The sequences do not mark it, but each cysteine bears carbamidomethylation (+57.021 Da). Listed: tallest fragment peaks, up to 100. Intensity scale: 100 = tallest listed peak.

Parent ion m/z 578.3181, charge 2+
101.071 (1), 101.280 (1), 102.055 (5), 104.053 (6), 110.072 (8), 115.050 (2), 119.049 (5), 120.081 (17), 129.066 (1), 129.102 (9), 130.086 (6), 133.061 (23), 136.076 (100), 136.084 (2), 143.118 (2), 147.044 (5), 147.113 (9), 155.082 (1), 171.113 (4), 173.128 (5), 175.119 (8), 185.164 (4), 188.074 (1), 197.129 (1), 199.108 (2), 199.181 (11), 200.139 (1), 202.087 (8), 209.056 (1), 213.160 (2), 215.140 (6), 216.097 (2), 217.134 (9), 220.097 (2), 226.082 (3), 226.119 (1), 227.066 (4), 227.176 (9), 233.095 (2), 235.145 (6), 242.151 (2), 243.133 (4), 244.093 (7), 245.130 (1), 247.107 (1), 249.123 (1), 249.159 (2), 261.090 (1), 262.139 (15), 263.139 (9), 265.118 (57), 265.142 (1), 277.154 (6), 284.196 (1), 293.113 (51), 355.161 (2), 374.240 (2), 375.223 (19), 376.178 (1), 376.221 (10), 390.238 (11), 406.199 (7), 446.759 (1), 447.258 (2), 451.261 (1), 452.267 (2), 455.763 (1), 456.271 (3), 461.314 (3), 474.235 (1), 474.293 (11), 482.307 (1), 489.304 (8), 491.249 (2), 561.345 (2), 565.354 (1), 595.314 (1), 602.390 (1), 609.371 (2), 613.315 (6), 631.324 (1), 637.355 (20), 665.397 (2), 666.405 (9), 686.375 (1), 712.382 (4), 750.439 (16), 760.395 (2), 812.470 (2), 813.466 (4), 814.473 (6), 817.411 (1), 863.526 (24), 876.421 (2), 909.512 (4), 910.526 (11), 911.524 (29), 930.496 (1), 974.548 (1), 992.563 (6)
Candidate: YELIYVLDK [high, 99%]
Modified residues: none
Calculated mass: 1154.6223 Da
Explained intensity: 63%
Cleavages seen: 8 of 8
From protein: Complement component C9 (C9, P02748)
Protein positions: 356-364
Measured neutral mass: 1154.622 Da
Specificity: one end was not made by the enzyme
Residues the ladder does not order: none
What each peak is:
immonium E	102.055
y1-H2O	129.102
y1-NH3	130.086
immonium Y	136.076
y1	147.113
internal-VL-CO	185.164
internal-LI-CO	199.181
internal-VL	213.160
internal-EL-CO	215.140
internal-LI	227.176
internal-YV-CO	235.145
internal-EL	243.133
internal-IY-CO	249.159
y2	262.139
internal-YV	263.139
a2	265.118
internal-IY	277.154
b2	293.113
y3	375.223
internal-IYV	376.221
internal-LIY	390.238
b3	406.199
y4	474.293
internal-LIYV	489.304
internal-YVLD	491.249
y5	637.355
y6	750.439
y7	863.526
y8-H2O	974.548
y8	992.563

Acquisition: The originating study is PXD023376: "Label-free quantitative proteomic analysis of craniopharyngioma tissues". Sample organism: Homo sapiens. Conditions of this sample: material: tumor tissue; clinical group: papillary craniopharyngioma. The digesting enzyme was trypsin. The instrument in this experiment was Q Exactive Plus; ions were fragmented by HCD.